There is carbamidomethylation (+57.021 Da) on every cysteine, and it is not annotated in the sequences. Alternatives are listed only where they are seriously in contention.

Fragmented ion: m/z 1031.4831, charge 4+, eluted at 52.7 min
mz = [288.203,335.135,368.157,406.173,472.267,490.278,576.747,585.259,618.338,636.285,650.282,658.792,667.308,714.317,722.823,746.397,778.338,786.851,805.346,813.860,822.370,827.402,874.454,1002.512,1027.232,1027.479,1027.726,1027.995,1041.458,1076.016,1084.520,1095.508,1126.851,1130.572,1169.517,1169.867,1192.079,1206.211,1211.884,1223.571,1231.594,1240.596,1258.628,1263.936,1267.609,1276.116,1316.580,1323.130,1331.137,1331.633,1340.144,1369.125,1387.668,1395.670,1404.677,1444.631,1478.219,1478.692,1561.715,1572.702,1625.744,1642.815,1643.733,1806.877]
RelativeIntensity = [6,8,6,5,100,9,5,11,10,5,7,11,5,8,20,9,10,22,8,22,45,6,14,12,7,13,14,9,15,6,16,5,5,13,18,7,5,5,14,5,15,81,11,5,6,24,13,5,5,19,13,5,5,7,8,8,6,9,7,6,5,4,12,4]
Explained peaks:
m/z 288.203: y2
m/z 490.278: y3
m/z 618.338: y4
m/z 746.397: y5
m/z 874.454: y6
m/z 1002.512: y7
m/z 1130.572: y8
m/z 1258.628: y9
m/z 1642.815: y12
m/z 1084.520: y16++
m/z 1192.079: y18++
m/z 1240.596: y19++
m/z 827.402: y19+++
m/z 1276.116: y20++
m/z 1340.144: y21++
m/z 335.135: b3
m/z 406.173: b4
m/z 1041.458: b9
m/z 1169.517: b10
m/z 585.259: b10++
m/z 1316.580: b11
m/z 658.792: b11++
m/z 1444.631: b12
m/z 722.823: b12++
m/z 1572.702: b13
m/z 786.851: b13++
m/z 1643.733: b14
m/z 822.370: b14++
m/z 1095.508: b19++
m/z 1369.125: b23++
m/z 1211.884: b30+++
m/z 472.267: y3-H2O
m/z 1027.479: y15-NH3++
m/z 1076.016: y16-NH3++
m/z 1231.594: y19-H2O++
m/z 1267.609: y20-NH3++
m/z 1331.137: y21-H2O++
m/z 1331.633: y21-NH3++
m/z 1395.670: y22-NH3++
m/z 576.747: b10-NH3++
m/z 650.282: b11-NH3++
m/z 714.317: b12-NH3++
m/z 778.338: b13-NH3++
m/z 813.860: b14-NH3++
m/z 1027.232: precursor-NH3++++
Peptide matches:
* GNYAQNHQQQFQQAPSQPHQYQQQQQQQQQW(ox)LR (0.90)
Mods: oxidation on W31 | Chemical formula: C176H256N60O57 | Mass error: +1.3 ppm | Explained intensity: 85% | Precursor neutral mass: 4121.903 Da | Order taken from the database: G1-Y3, Q5-Q9, S16-Q17, P18-H19, Q20-Y21, L32-R33

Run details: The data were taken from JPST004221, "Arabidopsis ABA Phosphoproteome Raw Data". The biological material was derived from Arabidopsis thaliana. Sample conditions: strain: Col-0; genotype: wild type; material: shoot; treatment: abscisic acid (ABA); dose: 50 µM; time: 90 min; extract: phosphopeptide enrichment (HAMMOC). The protease used was trypsin. Fragment spectra were generated by HCD and measured on Q Exactive.